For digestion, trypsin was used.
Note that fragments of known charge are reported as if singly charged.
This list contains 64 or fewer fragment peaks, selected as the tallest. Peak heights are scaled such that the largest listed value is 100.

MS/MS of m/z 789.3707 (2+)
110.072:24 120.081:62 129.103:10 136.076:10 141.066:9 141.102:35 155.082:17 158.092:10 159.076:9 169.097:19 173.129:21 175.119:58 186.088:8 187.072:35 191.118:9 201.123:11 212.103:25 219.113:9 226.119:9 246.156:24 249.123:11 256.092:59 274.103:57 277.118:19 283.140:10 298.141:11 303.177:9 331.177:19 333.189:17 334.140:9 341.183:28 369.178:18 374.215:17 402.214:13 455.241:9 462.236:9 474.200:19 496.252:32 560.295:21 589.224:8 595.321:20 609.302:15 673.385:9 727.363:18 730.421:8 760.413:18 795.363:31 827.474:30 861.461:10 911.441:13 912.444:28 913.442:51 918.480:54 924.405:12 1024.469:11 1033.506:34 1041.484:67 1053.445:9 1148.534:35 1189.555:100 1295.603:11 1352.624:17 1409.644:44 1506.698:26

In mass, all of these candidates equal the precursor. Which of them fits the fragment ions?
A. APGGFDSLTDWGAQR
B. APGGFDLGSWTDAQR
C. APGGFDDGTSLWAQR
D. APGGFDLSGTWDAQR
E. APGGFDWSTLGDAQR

APGGFDDGTSLWAQR, candidate C. Matching the b and y ions to the spectrum gives 12 for A, 12 for B, 17 for C, 12 for D and 12 for E.

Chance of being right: 99%
Annotation: {"y1": 175.119, "y2": 303.177, "y3": 374.215, "y4": 560.295, "y5": 673.385, "y6": 760.413, "y7": 861.461, "y8": 918.480, "y9": 1033.506, "y10": 1148.534, "y11": 1295.603, "y12": 1352.624, "y13": 1409.644, "y14": 1506.698, "b2": 169.097, "b3": 226.119, "b4": 283.140, "y1-NH3": 158.092, "a2": 141.102, "int PGG": 212.103, "int DGT-H2O": 256.092, "int DGT": 274.103, "int PGGFD": 474.200, "int PGGFDD": 589.224, "imm. F": 120.081}